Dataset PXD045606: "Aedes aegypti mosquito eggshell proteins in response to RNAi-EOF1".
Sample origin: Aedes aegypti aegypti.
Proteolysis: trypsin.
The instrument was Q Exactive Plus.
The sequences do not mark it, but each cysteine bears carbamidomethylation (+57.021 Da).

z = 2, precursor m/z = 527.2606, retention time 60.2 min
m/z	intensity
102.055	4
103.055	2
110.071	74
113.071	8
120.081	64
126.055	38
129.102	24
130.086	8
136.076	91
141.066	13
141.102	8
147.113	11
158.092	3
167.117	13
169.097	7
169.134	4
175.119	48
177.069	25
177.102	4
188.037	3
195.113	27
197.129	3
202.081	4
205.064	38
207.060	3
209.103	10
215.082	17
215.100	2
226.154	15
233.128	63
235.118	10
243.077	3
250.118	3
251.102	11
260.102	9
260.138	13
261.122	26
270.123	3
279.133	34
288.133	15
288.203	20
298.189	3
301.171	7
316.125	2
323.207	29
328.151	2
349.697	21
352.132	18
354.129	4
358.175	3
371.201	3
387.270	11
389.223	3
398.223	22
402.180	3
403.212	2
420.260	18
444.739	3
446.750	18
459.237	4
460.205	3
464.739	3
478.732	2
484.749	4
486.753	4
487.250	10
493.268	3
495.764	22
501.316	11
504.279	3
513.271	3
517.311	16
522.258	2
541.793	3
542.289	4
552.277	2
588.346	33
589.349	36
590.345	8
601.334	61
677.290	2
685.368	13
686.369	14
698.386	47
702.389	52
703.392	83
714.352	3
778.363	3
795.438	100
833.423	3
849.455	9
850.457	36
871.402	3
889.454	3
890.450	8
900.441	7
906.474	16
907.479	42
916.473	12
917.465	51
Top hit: M[Oxidation]GFNSNVLR (prob. 0.99)
Chemical formula: C44H72N14O14S | Calculated mass: 1052.5073 Da | Explained intensity: 24% | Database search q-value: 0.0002 | Organism: Aedes aegypti | Residues the ladder does not order: none
Annotation: y1 at 175.119; y2 at 288.203; y3 at 387.270; y4 at 501.316; y5 at 588.346; y6 at 702.389; y7 at 849.455; y8 at 906.474; b2 at 205.064; b3 at 352.132; y1-17 at 158.092; y6-17 at 685.368; y8-17 at 889.454; y8-18^2 at 444.739; b2-64 at 141.066; b3-64 at 288.133; b4-64 at 402.180; a2 at 177.069; int NSN at 316.125; immonium F at 120.081